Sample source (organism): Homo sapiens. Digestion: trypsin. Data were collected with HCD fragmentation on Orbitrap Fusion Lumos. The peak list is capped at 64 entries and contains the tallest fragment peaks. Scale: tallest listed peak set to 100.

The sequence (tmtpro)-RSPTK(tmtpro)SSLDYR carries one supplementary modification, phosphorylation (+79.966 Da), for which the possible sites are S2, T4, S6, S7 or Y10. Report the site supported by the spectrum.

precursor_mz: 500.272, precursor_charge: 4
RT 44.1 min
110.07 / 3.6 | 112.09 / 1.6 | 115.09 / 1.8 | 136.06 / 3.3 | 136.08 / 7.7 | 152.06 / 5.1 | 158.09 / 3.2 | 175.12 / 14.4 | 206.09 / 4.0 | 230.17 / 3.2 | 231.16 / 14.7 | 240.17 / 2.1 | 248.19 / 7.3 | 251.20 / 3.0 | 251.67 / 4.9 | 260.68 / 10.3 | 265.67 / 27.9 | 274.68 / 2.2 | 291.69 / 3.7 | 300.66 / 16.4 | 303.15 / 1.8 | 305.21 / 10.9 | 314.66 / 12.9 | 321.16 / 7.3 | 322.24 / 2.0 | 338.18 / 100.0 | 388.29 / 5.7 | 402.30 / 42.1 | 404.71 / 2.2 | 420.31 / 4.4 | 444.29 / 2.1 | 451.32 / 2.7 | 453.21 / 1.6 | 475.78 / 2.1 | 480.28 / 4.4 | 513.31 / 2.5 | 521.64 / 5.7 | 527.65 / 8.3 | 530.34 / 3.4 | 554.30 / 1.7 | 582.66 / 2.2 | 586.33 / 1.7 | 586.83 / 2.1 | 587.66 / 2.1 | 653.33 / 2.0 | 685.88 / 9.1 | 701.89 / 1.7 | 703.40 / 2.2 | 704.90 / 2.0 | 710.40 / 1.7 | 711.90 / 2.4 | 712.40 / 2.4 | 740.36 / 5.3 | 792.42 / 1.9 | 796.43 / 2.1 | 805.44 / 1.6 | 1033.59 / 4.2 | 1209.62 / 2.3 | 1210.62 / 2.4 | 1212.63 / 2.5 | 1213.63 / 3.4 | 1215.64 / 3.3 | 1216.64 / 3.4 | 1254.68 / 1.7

Supporting ion data: b2++ at 314.66 and y9++ at 685.88. Fit: S2, not T4. Fits S2, not S6: b2++ at 314.66, y9++ at 685.88 and y6 at 740.36. With the modification on S2 there is a fit to b2++ at 314.66, y9++ at 685.88 and y6 at 740.36; with it on S7 there is not. Site: S2. Peptide: (tmtpro)-RS(ph)PTK(tmtpro)SSLDYR.

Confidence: very strong
Fragment annotation:
338.18  y2
265.67  b2-H3PO4++
231.16  b1++
175.12  y1
314.66  b2++
305.21  intact tag
685.88  y9++
136.08  immonium Y
321.16  y2-NH3
740.36  y6
530.34  b2-H3PO4
158.09  y1-NH3
404.71  b4-H2O++
586.83  y7++
475.78  prec-H3PO4++++
653.33  y5
554.30  b9+++
112.09  immonium R-NH3
453.21  y3